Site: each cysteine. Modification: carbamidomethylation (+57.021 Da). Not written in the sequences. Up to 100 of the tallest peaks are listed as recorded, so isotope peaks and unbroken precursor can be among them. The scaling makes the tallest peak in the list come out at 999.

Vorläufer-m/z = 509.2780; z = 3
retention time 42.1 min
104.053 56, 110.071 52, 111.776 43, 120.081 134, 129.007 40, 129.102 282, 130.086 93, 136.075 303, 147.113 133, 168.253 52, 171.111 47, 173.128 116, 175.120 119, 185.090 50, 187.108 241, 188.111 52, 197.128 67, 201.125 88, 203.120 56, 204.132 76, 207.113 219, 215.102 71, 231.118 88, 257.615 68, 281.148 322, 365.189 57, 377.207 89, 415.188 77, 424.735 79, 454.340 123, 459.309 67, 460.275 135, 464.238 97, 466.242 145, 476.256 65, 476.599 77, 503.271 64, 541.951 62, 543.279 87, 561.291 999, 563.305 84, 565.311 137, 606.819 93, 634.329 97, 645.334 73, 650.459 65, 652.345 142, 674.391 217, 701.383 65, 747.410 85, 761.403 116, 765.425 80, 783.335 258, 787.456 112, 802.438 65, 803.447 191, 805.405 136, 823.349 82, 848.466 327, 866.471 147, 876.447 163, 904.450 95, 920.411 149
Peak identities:
* 110.071 = immonium H
* 129.102 = y1-H2O
* 130.086 = y1-NH3
* 147.113 = y1
* 173.128 = internal-SL-CO
* 185.090 = internal-PS
* 187.108 = internal-VS
* 188.111 = internal-VS isotope
* 197.128 = internal-VP
* 201.125 = internal-SL
* 281.148 = y5^2+
* 377.207 = y3
* 424.735 = b9-H2O^2+
* 464.238 = y4
* 466.242 = b5
* 503.271 = parent-H2O^3+
* 543.279 = y5-H2O
* 561.291 = y5
* 565.311 = b6
* 634.329 = b7-H2O
* 652.345 = b7
* 747.410 = b8-H2O
* 761.403 = y7
* 765.425 = b8
* 848.466 = b9-H2O
* 866.471 = b9
Proposed peptide: TGAHVVSLTVPSTEK
Estimated confidence: confident
Other candidates: none found
Mods: none
Formula: C66H112N18O23
Theoretical neutral mass: 1524.8148 Da
Error: -1.7 ppm
Bond coverage: 9 of 14
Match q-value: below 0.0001
From protein: Peptidase M16 inactive domain-containing protein (TGME49_227948, S8G6E0)
Organism: Toxoplasma gondii

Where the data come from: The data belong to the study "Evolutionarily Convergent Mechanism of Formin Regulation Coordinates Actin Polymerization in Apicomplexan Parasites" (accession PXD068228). The sample is from Toxoplasma gondii ME49. Recorded for this sample: strain: ME49; extract: in-gel tryptic digest. Proteins were digested with trypsin. Recorded on Orbitrap Eclipse.